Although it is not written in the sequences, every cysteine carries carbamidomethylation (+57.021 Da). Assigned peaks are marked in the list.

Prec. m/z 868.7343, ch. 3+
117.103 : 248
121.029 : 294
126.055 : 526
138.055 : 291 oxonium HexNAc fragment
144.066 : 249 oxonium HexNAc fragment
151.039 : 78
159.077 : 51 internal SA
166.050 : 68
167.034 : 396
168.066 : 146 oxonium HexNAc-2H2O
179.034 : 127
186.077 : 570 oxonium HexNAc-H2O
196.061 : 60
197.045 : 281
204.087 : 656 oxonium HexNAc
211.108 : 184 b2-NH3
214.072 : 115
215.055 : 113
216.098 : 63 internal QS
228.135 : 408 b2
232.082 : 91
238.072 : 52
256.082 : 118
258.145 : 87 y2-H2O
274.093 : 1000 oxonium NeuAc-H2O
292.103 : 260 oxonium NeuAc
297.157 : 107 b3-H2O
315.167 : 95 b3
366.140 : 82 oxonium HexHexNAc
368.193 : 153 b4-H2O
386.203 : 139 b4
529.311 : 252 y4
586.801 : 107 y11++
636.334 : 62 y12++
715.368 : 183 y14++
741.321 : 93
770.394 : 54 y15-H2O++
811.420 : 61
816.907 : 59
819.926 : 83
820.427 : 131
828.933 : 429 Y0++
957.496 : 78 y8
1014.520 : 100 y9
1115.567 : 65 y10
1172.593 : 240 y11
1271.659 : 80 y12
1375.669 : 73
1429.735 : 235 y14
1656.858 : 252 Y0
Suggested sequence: VQSAVGTGPTTEPREK + O-linked sugar of composition HexNAc1Hex1NeuAc2 (+947.323 Da) (site open)
Chance of being right: 90%
Observed mass: 2603.181 Da

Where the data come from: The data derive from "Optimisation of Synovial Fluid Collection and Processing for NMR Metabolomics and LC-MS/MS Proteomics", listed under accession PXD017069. This one is from Equus caballus. Sample details: material: synovial fluid; digestion: Lys-C then trypsin. For digestion, trypsin was used. MS/MS acquired on Q Exactive.